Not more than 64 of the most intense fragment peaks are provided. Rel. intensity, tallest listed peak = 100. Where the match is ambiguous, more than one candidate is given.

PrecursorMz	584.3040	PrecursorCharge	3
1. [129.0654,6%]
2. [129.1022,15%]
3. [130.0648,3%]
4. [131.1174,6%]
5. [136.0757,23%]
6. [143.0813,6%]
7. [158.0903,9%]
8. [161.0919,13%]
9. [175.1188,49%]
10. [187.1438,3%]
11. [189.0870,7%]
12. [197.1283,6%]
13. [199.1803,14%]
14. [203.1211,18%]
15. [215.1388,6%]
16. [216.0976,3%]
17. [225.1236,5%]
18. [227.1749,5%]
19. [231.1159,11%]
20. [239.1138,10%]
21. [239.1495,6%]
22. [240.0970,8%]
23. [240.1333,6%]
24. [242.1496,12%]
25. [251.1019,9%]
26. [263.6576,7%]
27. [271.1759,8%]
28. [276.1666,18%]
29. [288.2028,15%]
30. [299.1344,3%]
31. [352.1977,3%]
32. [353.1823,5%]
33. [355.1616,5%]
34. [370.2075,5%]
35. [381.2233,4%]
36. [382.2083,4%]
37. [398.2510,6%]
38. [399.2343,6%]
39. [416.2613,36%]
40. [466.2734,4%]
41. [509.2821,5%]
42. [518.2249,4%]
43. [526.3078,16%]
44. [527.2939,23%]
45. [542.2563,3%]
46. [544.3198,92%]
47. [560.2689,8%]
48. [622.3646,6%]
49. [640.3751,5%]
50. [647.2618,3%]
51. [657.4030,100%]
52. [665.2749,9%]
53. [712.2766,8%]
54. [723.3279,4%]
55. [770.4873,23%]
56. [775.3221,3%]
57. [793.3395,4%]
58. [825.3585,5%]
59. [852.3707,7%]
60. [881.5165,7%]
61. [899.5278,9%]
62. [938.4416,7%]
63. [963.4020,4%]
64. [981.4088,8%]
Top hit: TSQKDYEEILQQLR [high]
Mods: none; Calculated mass: 1749.8897 Da; Share of listed intensity explained: 70%; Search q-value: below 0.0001; From protein: Homoserine dehydrogenase (BG04_1965, A0A0B6AKS9); Protein positions: 400-413; Organism: Priestia megaterium; Neutral mass: 1749.890 Da
Annotated peaks:
mz,ion
136.08,imm. Y
158.09,y1-NH3+
161.09,a2+
175.12,y1+
189.09,b2+
199.18,internal-IL-CO
216.10,internal-SQ
227.17,internal-IL
242.15,internal-LQ
271.18,y2-NH3+
288.20,y2+
299.13,b3-H2O+
370.21,internal-LQQ
398.25,y3-H2O+
399.23,y3-NH3+
416.26,y3+
526.31,y4-H2O+
527.29,y4-NH3+
542.26,b5-H2O+
544.32,y4+
560.27,b5+
640.38,y5-NH3+
657.40,y5+
723.33,b6+
770.49,y6+
852.37,b7+
881.52,y7-H2O+
899.53,y7+
963.40,b8-H2O+
981.41,b8+

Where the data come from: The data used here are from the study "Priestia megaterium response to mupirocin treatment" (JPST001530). The biological material was derived from Priestia megaterium NBRC 15308 = ATCC 14581. Digest: trypsin. The instrument was Q Exactive.